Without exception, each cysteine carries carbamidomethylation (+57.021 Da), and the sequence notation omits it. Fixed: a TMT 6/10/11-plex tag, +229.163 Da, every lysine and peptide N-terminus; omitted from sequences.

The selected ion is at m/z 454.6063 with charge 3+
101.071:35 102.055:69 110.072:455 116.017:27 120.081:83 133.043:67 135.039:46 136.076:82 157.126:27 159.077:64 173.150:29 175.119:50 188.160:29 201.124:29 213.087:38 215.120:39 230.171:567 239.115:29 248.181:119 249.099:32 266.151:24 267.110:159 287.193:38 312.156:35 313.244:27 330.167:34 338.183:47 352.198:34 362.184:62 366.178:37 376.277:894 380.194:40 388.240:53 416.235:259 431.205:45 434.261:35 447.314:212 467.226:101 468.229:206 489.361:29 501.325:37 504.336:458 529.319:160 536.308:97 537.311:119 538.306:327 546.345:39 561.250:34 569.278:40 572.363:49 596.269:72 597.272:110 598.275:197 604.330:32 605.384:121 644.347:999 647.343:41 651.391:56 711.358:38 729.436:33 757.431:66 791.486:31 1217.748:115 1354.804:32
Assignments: 644.347: b4; 376.277: y1; 230.171: whole tag; 504.336: y3; 416.235: b2; 447.314: y2; 529.319: b3; 605.384: y4; 102.055: immonium E; 757.431: b5; 159.077: TG internal; 388.240: a2; 287.193: b1; 501.325: a3; 312.156: DLT-H2O internal; 330.167: DLT internal; 729.436: a5
Putative peptide: GELDLTGAK (prob. 0.99)
Formula: C54[13C]8H106N12[15N]2O19; Theoretical neutral mass: 1360.7968 Da; Bond coverage: 8 of 8; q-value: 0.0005; From protein: General transcription factor IIF subunit 2 (GTF2F2, P13984); Position in protein: 5-13; Species: Homo sapiens

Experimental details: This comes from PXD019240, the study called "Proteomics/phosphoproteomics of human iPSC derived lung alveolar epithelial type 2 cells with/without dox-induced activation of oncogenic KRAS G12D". Species of origin: Homo sapiens. Sample details: strain: iPSC line with NKX2-1 GFP and SFTPC tdTomato reporters; material: iPSC-derived alveolar epithelial type 2 cells; genotype: doxycycline-inducible KRAS G12D in AAVS1; extract: whole proteome; tmt mix: doxycycline vs vehicle. Cleavage enzyme: trypsin. Acquisition instrument: Q Exactive HF-X. Peaks come from MaxQuant's processed lists, in which most multiply charged fragments are given as 1+.